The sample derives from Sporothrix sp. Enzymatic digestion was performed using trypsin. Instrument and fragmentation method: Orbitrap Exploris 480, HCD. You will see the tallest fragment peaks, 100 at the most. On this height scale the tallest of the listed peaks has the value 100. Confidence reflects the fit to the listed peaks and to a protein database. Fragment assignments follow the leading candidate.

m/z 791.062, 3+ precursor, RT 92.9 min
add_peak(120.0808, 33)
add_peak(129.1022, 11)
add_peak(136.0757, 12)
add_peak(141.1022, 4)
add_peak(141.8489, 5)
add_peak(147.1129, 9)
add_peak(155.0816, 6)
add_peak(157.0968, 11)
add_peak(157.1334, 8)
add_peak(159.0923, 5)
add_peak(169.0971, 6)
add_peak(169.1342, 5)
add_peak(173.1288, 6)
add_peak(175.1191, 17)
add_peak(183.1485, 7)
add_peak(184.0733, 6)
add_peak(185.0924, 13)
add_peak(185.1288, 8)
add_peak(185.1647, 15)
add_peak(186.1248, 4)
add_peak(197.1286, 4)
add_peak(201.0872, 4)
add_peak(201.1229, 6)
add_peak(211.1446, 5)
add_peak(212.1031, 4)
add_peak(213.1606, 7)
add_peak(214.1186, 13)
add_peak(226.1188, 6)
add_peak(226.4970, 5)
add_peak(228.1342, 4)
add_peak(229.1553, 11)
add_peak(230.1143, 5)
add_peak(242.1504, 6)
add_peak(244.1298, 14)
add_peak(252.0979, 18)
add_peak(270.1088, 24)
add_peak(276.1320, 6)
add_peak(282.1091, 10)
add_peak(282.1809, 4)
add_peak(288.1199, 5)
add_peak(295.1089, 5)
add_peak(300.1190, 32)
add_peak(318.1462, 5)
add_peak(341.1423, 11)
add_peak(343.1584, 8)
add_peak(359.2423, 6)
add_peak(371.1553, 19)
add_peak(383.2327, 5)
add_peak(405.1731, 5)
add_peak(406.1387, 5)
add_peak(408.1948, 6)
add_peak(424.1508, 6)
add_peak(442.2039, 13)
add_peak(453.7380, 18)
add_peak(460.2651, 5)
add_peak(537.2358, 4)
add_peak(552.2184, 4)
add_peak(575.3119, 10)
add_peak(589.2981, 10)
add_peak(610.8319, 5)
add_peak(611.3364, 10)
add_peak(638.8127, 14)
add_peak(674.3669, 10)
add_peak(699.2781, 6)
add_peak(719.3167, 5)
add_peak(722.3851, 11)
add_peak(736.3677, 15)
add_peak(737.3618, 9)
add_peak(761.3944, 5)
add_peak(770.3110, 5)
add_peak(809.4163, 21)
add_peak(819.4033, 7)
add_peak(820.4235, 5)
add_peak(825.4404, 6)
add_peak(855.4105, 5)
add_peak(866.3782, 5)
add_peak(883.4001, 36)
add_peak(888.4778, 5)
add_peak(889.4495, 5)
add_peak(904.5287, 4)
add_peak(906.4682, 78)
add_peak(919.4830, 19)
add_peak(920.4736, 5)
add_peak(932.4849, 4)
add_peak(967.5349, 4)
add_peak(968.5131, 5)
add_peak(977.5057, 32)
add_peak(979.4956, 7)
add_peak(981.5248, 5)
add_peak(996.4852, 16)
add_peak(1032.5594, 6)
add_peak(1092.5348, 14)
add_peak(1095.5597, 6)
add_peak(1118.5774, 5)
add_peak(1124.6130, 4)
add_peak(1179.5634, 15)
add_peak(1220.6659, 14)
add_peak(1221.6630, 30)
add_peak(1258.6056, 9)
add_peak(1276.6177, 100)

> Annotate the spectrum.
y1 +R 175.1191, y3 +AL 359.2423, y5 +SE 575.3119, y6 +F 722.3851, y7 +S 809.4163, y8 +P 906.4682, y8(2+) 453.7380, y9 +A 977.5057, y10 +D 1092.5348, y11 +S 1179.5634, y12 +P 1276.6177, y12(2+) 638.8127, b2 +LA 185.1288, b5 +FQE 589.2981, b6 +F 736.3677, b7 +M(ox) 883.4001, b8 +I 996.4852, b9 +V 1095.5597, y8-17 889.4495, y12-18 1258.6056, b7-64 819.4033, b7-17 866.3782, b8-64 932.4849, a2 157.1334, a7 855.4105, internal AP-28 141.1022, internal PS-28 157.0968, internal AP 169.0971, internal VP-28 169.1342, internal PS 185.0924, internal IV-28 185.1647, internal VP 197.1286, internal EA 201.0872, internal IV 213.1606, internal SEA-18 270.1088, internal FQ 276.1320, internal PSD-18 282.1091, internal SEA 288.1199, internal FM(ox) 295.1089, internal PSD 300.1190, internal PSDA 371.1553, internal FM(ox)I 408.1948, internal EFM(ox) 424.1508, internal EFM(ox)I 537.2358, imm. F 120.0808

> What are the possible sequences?
LAFQEFM(ox)IVPSDAPSFSEALR
ID confidence: 99%

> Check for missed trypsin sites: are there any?
Count: 0.

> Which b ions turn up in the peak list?
b2, b5, b6, b7, b8 and b9.

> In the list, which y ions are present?
y1, y3, y5, y6, y7, y8, y9, y10, y11 and y12.

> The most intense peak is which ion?
The peak at m/z 1276.6177 comes from y12, that is, the last 12 residues (PSDAPSFSEALR), charge 1+.